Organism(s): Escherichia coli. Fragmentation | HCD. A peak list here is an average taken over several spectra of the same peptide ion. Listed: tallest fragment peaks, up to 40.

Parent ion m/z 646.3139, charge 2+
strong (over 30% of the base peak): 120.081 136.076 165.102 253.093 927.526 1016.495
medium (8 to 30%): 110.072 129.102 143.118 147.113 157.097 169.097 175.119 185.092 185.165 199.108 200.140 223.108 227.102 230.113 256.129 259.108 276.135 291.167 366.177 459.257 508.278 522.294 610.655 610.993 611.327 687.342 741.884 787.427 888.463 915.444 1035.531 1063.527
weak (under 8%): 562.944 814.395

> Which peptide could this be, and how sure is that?
1) FQTTEYPT(+14.02)YK (firm, 99%)

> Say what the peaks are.
120.081 immonium F, 129.102 y1-18, 136.076 immonium Y, 147.113 y1, 259.108 b2-17, 276.135 b2, 522.294 y4, 814.395 y6, 915.444 y7, 1016.495 y8

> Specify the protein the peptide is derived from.
Outer membrane protein X (ompX, P0A917), residues 113 to 122.

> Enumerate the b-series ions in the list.
b2.

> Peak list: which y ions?
y1, y4, y6, y7 and y8.

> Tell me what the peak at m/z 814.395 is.
m/z 814.395 represents y6, namely the last 6 residues (EYPTYK), charge 1+.